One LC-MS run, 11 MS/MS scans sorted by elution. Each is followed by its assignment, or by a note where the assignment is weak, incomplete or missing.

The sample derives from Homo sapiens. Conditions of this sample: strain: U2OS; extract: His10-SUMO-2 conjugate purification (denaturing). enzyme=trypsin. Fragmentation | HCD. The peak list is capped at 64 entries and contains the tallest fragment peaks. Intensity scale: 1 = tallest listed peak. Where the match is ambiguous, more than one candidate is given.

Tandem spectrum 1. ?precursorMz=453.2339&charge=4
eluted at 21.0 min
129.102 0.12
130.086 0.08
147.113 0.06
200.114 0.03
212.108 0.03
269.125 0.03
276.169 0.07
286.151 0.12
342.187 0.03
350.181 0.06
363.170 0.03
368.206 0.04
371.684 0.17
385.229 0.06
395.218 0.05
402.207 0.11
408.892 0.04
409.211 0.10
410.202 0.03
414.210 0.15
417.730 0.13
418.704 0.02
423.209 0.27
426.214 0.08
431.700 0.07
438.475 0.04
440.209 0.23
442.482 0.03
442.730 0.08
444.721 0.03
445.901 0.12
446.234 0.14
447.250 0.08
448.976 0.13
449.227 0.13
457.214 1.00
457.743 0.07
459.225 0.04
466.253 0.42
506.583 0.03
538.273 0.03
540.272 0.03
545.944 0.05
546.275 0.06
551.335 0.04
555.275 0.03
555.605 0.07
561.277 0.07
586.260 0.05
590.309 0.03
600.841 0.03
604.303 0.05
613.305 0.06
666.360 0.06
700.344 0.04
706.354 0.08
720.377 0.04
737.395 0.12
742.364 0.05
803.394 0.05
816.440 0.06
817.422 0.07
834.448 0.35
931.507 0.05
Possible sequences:
#1 [Carbamyl]-RAADERHPPADRTFK (99%)
Annotated peaks:
147.113 y1
551.335 y4
276.169 y4++
666.360 y5
737.395 y6
834.448 y7
417.730 y7++
931.507 y8
466.253 y8++
408.892 y10+++
200.114 b1
342.187 b3
457.214 b4
586.260 b5
742.364 b6
371.684 b6++
440.209 b7++
555.275 b14+++
129.102 y1-H2O
130.086 y1-NH3
720.377 y6-NH3
816.440 y7-H2O
817.422 y7-NH3
409.211 y7-NH3++
457.743 y8-NH3++
363.170 b6-NH3++
431.700 b7-NH3++
448.976 precursor-NH3++++
286.151 int ER
423.209 int ERH
449.227 precursor-NH3++++ isotope
555.605 b14+++ isotope

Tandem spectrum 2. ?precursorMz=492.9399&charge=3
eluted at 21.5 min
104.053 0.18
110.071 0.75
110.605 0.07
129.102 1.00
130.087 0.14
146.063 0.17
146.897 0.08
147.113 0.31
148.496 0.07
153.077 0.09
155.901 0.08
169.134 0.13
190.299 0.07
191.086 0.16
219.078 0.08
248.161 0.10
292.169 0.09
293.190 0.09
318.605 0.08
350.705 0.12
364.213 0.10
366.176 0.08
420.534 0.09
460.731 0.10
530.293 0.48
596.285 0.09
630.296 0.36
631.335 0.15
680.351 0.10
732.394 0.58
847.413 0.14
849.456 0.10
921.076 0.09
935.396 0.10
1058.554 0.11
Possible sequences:
#1 KYKPLN[Deamidated]TTPNATK (99%)
Annotated peaks:
147.113 y1
248.161 y2
530.293 y5
631.335 y6
732.394 y7
847.413 y8
292.169 b2
129.102 y1-H2O
130.087 y1-NH3
364.213 b6-H2O++

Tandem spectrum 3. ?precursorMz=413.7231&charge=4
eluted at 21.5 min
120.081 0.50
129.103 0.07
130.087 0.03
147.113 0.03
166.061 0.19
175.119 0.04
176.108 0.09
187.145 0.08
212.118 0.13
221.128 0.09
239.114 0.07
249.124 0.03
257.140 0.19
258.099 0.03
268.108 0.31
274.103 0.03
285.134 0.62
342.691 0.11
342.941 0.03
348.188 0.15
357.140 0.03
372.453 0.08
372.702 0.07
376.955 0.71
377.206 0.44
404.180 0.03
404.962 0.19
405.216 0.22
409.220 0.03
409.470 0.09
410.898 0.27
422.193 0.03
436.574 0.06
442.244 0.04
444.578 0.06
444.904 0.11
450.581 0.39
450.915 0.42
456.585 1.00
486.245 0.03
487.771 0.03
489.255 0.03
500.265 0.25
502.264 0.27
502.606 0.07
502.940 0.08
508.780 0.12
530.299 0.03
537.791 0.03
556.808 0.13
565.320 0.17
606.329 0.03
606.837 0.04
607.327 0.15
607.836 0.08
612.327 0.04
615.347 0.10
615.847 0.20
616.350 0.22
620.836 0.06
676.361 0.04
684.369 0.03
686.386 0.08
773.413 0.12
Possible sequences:
#1 FHHTIGGSRRAAWR (90%)
Annotated peaks:
175.119 y1
508.780 y9++
565.320 y10++
615.847 y11++
410.898 y11+++
684.369 y12++
456.585 y12+++
342.691 y12++++
376.955 y13++++
285.134 b2
422.193 b3
486.245 y4-NH3
500.265 y9-NH3++
556.808 y10-NH3++
606.837 y11-H2O++
607.327 y11-NH3++
404.180 b3-H2O
257.140 a2
409.220 precursor-H2O++++
409.470 precursor-NH3++++
239.114 int HT
489.255 int HHTI
120.081 imm(F)
342.941 y12++++ isotope
377.206 y13++++ isotope
616.350 y11++ isotope

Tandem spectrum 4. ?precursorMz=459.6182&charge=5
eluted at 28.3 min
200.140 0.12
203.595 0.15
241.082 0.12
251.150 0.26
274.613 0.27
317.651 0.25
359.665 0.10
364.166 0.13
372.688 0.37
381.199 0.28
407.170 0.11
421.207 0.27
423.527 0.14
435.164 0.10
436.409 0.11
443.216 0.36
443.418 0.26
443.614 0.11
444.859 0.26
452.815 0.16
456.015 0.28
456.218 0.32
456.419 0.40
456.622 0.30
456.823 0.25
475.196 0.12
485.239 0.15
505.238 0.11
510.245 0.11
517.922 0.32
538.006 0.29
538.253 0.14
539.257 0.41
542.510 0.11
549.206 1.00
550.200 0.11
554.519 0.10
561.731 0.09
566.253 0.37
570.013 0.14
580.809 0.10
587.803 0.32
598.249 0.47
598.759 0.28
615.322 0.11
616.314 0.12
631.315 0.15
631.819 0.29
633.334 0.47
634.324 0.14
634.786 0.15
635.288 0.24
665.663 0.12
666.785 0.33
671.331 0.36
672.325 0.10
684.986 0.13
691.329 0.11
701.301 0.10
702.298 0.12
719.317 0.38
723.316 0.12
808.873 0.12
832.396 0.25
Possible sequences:
#1 QEGHNLGLLHGDM[Oxidation]DQSERNK (90%)
Annotated peaks:
633.334 y5
381.199 y6++
598.249 y10++
666.785 y11++
444.859 y11+++
539.257 y14+++
615.322 y5-H2O
616.314 y5-NH3
372.688 y6-NH3++
566.253 y10-CH4SO++
634.786 y11-CH4SO++
241.082 b2-NH3
435.164 b4-NH3
549.206 b5-NH3
274.613 b5-H2O++
719.317 b7-NH3
359.665 b7-H2O++
832.396 b8-NH3
456.015 precursor-H2O^5
456.218 precursor-NH3^5
251.150 int LH
456.419 precursor-NH3^5 isotope
456.622 precursor-NH3^5 2nd isotope
456.823 precursor-NH3^5 3rd isotope

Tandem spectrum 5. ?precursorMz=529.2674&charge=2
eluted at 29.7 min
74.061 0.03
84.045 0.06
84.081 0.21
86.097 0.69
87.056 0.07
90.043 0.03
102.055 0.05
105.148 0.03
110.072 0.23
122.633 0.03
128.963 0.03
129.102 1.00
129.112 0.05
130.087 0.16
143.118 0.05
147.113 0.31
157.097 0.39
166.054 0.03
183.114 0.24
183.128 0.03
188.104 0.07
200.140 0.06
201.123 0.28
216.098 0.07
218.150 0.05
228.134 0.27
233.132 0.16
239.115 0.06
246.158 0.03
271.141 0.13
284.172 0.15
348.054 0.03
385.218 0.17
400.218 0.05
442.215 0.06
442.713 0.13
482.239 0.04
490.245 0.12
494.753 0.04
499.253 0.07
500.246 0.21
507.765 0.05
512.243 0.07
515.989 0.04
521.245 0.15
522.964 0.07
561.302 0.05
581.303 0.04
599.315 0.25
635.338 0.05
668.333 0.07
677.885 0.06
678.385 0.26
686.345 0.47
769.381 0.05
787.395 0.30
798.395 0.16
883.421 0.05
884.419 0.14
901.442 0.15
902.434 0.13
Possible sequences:
#1 [Carbamyl]-LNTSVDTHK (99%)
Annotated peaks:
147.113 y1
284.172 y2
385.218 y3
500.246 y4
599.315 y5
686.345 y6
787.395 y7
901.442 y8
157.097 b1
271.141 b2
130.087 y1-NH3
482.239 y4-H2O
581.303 y5-H2O
668.333 y6-H2O
769.381 y7-H2O
883.421 y8-H2O
884.419 y8-NH3
442.215 y8-H2O++
442.713 y8-NH3++
129.102 a1
188.104 int NT-CO
216.098 int NT
239.115 int TH
74.061 imm(T)
84.081 imm(K-NH3)
86.097 imm(L/I)
87.056 imm(N)
110.072 imm(H)

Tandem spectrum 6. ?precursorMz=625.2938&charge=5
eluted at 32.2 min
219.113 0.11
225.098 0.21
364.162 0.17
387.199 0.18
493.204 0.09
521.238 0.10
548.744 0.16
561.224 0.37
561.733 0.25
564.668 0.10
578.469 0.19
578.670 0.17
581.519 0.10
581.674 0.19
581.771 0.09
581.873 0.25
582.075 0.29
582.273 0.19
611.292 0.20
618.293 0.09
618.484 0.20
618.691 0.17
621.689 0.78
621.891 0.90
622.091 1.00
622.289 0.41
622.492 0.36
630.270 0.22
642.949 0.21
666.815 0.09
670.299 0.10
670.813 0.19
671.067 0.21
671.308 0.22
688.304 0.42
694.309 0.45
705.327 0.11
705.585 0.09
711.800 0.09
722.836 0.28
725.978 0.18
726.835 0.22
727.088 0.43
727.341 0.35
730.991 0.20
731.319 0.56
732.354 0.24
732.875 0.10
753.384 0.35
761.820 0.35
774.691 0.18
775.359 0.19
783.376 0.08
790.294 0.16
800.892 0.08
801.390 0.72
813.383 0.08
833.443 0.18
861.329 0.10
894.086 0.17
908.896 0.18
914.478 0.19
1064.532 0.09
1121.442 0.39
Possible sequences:
#1 AFSHSSALIQHQGVHTGDKPYAC[Carbamidomethyl]HEC[Carbamidomethyl]GK (90%)
Annotated peaks:
364.162 y3
493.204 y4
630.270 y5
790.294 y6
861.329 y7
1121.442 y9
561.224 y9++
761.820 y13++
694.309 y18+++
774.691 y20+++
894.086 y24+++
581.674 y26^5
219.113 b2
688.304 b7
801.390 b8
914.478 b9
800.892 b15++
670.299 b7-H2O
783.376 b8-H2O
621.689 precursor-H2O^5
621.891 precursor-NH3^5
581.873 y26^5 isotope
582.075 y26^5 2nd isotope
582.273 y26^5 3rd isotope
622.091 precursor-NH3^5 isotope
622.289 precursor-NH3^5 2nd isotope
622.492 precursor-NH3^5 3rd isotope

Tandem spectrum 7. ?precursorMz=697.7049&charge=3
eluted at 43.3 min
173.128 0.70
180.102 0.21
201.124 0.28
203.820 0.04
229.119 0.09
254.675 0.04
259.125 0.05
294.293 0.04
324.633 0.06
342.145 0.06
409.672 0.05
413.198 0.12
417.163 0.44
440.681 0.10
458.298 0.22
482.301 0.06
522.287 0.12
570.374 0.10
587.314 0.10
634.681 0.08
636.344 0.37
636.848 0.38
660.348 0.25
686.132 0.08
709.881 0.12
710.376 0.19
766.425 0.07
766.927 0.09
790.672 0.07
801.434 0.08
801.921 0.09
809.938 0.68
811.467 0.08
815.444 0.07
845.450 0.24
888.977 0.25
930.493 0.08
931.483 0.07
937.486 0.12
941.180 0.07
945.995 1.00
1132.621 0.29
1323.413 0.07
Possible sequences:
#1 SINSASLVSTSQRISC[Carbamidomethyl]RPK (90%)
Annotated peaks:
660.348 y11++
709.881 y12++
766.425 y13++
809.938 y14++
845.450 y15++
888.977 y16++
945.995 y17++
201.124 b2
801.434 y14-NH3++
937.486 y17-NH3++
173.128 a2
710.376 y12++ isotope
766.927 y13++ isotope

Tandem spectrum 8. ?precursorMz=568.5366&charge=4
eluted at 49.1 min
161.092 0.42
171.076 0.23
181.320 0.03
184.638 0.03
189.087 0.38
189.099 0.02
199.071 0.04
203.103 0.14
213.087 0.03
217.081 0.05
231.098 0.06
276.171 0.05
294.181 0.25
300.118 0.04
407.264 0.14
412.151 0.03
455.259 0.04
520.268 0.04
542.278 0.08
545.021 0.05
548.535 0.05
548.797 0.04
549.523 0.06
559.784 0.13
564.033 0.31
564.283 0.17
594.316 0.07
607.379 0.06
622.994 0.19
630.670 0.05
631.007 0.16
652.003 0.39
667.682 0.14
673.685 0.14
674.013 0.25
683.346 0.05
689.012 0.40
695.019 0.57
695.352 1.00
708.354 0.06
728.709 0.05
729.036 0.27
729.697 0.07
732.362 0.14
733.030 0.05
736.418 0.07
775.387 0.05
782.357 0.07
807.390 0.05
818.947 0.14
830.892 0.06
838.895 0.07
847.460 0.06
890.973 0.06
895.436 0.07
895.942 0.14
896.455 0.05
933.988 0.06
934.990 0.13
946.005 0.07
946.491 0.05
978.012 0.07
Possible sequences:
#1 STESSSGPKREEIM[Oxidation]ESILFK (90%)
Annotated peaks:
294.181 y2
407.264 y3
607.379 y5
736.418 y6
933.988 y16++
622.994 y16+++
652.003 y17+++
695.019 y18+++
728.709 y19+++
189.087 b2
276.171 y2-H2O
171.076 b2-H2O
300.118 b3-H2O
161.092 a2
564.033 precursor-H2O++++
564.283 precursor-NH3++++
199.071 int ES-H2O
203.103 int TE-CO
213.087 int TE-H2O
217.081 int ES
231.098 int TE
695.352 y18+++ isotope

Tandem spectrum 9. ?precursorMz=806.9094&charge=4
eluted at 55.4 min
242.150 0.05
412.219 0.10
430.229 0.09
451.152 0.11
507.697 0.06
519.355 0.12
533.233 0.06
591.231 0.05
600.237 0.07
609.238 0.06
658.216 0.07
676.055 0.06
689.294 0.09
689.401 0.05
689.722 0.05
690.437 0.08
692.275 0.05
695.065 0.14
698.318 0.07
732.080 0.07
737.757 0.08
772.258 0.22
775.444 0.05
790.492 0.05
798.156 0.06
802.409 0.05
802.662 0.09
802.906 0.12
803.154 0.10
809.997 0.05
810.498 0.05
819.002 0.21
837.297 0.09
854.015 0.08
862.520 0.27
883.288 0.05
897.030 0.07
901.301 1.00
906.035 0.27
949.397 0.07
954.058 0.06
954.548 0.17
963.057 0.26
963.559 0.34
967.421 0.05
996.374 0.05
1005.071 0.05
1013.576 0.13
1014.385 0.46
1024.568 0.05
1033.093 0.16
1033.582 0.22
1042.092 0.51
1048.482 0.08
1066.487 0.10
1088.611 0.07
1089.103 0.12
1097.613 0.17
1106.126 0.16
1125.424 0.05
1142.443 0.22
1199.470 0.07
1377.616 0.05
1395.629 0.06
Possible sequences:
#1 [Acetyl]-M[Oxidation]DHTDNELQGTNSSGSLGGLDVRRRIPIK (90%)
Annotated peaks:
519.355 y8++
690.437 y12++
790.492 y14++
819.002 y15++
862.520 y16++
906.035 y17++
963.057 y18++
1013.576 y19++
676.055 y19+++
1042.092 y20++
695.065 y20+++
1106.126 y21++
737.757 y21+++
775.444 y22+++
658.216 b5
772.258 b6
901.301 b7
451.152 b7++
1014.385 b8
507.697 b8++
1142.443 b9
1199.470 b10
600.237 b10++
809.997 y15-H2O++
810.498 y15-NH3++
854.015 y16-NH3++
897.030 y17-H2O++
954.058 y18-H2O++
954.548 y18-NH3++
1005.071 y19-NH3++
1033.093 y20-H2O++
1033.582 y20-NH3++
1097.613 y21-NH3++
837.297 b7-CH4SO
883.288 b7-H2O
996.374 b8-H2O
1125.424 b9-NH3
591.231 b10-H2O++
802.409 precursor-H2O++++
242.150 int LQ
802.662 precursor-H2O++++ isotope
802.906 precursor-H2O++++ 2nd isotope
803.154 precursor-H2O++++ 3rd isotope
963.559 y18++ isotope

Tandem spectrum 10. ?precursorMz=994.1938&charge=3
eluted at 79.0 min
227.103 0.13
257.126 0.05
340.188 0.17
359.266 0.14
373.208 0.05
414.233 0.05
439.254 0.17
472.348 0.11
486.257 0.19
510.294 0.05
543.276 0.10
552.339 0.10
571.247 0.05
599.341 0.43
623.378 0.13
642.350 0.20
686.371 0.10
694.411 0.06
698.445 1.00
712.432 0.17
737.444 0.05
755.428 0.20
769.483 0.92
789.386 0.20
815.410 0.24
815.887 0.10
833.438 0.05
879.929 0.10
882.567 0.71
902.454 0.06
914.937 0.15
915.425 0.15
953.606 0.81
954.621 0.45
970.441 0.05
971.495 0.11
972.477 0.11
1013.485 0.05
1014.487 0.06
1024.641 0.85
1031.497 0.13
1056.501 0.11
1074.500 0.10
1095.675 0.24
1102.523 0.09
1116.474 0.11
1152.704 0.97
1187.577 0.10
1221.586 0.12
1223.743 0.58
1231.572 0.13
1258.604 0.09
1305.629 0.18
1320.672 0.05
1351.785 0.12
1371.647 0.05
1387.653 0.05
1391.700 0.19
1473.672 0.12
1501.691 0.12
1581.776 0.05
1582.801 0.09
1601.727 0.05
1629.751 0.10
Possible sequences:
#1 [Carbamyl]-IKEEVLSESEAENQQAGAAALAPEIVIK (99%)
Annotated peaks:
359.266 y3
472.348 y4
698.445 y6
769.483 y7
882.567 y8
953.606 y9
1024.641 y10
1095.675 y11
1152.704 y12
1223.743 y13
1351.785 y14
414.233 b3
543.276 b4
642.350 b5
755.428 b6
971.495 b8
486.257 b8++
1187.577 b10
1258.604 b11
1387.653 b12
1501.691 b13
1629.751 b14
914.937 b16++
1014.487 b19++
970.441 b18-NH3++
227.103 int PE
257.126 int QQ
340.188 int PEI
439.254 int PEIV
552.339 int PEIVI

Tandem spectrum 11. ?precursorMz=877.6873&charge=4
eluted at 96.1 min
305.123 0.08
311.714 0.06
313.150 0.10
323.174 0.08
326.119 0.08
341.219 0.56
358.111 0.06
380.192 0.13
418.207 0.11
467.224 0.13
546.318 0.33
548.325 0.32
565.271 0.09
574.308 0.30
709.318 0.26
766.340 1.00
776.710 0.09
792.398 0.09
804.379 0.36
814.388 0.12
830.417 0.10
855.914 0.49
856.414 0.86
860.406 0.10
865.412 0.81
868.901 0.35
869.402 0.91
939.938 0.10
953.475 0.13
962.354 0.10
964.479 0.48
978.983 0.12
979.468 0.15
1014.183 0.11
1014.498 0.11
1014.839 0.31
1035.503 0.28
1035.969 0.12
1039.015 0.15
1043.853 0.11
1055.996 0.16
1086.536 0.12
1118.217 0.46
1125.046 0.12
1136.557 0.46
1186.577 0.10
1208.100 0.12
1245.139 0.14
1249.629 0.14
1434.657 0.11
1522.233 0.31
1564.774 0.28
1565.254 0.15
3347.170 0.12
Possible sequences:
#1 GPPQSPVFEGVYNNSRMLHFLTAVVGSTC[Carbamidomethyl]DVK isolated at M+1 (80%)
Annotated peaks:
709.318 y6
766.340 y7
865.412 y8
964.479 y9
1035.503 y10
1136.557 y11
1249.629 y12
1125.046 y20++
1014.183 y27+++
1118.217 y30+++
380.192 b4
467.224 b5
1055.996 b19++
792.398 b8-H2O
979.468 b10-NH3
856.414 b16-H2O++
978.983 b18-NH3++
1564.774 b29-H2O++
1565.254 b29-NH3++
313.150 int PQS